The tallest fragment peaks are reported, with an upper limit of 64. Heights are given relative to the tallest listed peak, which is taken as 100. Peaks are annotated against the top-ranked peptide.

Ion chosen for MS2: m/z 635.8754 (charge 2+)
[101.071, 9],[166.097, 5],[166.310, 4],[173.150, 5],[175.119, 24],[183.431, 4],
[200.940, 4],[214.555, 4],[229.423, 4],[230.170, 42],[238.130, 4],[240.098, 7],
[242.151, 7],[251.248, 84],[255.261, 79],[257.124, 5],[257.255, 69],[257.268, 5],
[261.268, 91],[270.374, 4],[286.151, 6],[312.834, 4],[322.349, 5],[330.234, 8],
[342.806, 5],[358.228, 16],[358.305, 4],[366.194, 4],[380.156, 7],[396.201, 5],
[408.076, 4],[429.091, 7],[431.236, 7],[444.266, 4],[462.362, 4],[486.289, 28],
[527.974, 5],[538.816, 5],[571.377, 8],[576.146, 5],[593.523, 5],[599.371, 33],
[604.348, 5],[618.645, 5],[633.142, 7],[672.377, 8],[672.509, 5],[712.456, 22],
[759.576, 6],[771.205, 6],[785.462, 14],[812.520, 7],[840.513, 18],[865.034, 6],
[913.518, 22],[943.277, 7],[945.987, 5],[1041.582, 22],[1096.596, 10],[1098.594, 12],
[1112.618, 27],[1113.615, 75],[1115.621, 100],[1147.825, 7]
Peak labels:
| m/z | ion |
|---|---|
| 175.119 | y1 |
| 431.236 | y3 |
| 672.377 | y5 |
| 785.462 | y6 |
| 913.518 | y7 |
| 358.228 | b1 |
| 486.289 | b2 |
| 599.371 | b3 |
| 712.456 | b4 |
| 840.513 | b5 |
| 286.151 | y2-NH3 |
| 330.234 | a1 |
| 571.377 | a3 |
| 812.520 | a5 |
| 101.071 | imm(Q) |
| 230.170 | intact tag |
Possible sequences: {"(+229.16)-QQLLQQQR": "99%"}
Molecular formula: C51[13C]4H96N17[15N]O16; Theoretical neutral mass: 1269.7356 Da; Precursor error: +0.5 ppm; Intensity explained: 26%; Cleavages seen: 6 of 7; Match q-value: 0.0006; Order not fixed by the main ion series: none

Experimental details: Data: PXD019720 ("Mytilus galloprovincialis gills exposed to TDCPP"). Species: Mytilus galloprovincialis. Sample conditions: run type: fraction series; material: gills; mixed conditions: control, solvent control (acetone) and TDCPP 10 µg/L at 7 and 28 days; extract: high pH reversed-phase peptide fraction; fraction: fraction 6. Digestion was done with trypsin. Run on LTQ Orbitrap Elite.